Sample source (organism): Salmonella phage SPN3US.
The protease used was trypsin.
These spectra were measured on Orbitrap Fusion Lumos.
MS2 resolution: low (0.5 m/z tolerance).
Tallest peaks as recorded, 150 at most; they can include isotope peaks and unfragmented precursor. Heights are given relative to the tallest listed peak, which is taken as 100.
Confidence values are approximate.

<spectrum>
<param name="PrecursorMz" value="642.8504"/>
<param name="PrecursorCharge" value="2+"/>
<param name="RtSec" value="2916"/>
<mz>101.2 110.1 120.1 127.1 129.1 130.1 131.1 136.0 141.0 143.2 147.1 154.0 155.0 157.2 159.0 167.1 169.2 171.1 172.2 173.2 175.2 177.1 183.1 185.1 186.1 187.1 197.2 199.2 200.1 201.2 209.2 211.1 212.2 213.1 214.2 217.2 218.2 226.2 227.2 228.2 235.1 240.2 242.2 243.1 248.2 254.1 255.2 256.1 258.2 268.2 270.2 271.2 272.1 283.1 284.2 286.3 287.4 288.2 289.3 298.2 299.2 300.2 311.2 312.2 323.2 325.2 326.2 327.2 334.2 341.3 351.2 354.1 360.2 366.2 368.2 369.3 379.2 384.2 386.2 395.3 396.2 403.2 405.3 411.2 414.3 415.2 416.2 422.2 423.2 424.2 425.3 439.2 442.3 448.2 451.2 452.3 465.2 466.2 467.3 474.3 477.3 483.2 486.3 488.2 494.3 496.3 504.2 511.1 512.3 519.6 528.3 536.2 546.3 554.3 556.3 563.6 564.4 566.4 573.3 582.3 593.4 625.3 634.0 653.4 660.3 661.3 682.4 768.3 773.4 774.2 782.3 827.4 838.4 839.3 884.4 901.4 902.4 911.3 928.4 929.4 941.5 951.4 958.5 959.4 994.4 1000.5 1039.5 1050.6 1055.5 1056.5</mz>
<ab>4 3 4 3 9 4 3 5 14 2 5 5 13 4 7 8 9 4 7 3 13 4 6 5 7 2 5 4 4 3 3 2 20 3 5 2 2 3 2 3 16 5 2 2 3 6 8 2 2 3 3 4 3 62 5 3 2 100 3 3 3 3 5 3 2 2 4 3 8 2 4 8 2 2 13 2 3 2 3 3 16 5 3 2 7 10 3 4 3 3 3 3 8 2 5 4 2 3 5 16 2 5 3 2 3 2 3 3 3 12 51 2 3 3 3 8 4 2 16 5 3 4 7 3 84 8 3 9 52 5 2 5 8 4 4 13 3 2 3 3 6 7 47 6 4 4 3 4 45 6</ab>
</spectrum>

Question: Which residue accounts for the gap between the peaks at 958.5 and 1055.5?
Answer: Measured gap 97.0 versus residue mass 97.1: a match to proline (P).

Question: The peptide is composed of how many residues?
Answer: 13 amino acid residues.

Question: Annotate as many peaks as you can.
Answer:
y1 +R: 175.2
y2 +L: 288.2
y3 +D: 403.2
y4 +A: 474.3
y5 +V: 573.3
y6 +S: 660.3
y7 +I: 773.4
y8 +Q: 901.4
y9 +G: 958.5
y10 +P: 1055.5
y10++: 528.3
b2 +AS: 159.0
b5 +APG: 384.2
b6 +Q: 512.3
b7 +I: 625.3
y2-NH3: 271.2
y5-NH3: 556.3
y8-NH3: 884.4
b2-H2O: 141.0
b3-H2O: 212.2
b5-H2O: 366.2
y6 M+1: 661.3
y7 M+1: 774.2
y8 M+1: 902.4
y9 M+1: 959.4
y10 M+1: 1056.5

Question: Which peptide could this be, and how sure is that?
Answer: ASAPGQISVADLR, 99%

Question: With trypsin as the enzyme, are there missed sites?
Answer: No site was missed.

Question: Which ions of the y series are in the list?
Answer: y1, y2, y3, y4, y5, y6, y7, y8, y9 and y10.

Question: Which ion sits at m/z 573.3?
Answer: Peak m/z 573.3 -> y5: the last 5 residues (VADLR), charge 1+.

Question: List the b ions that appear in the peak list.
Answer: b2, b5, b6 and b7.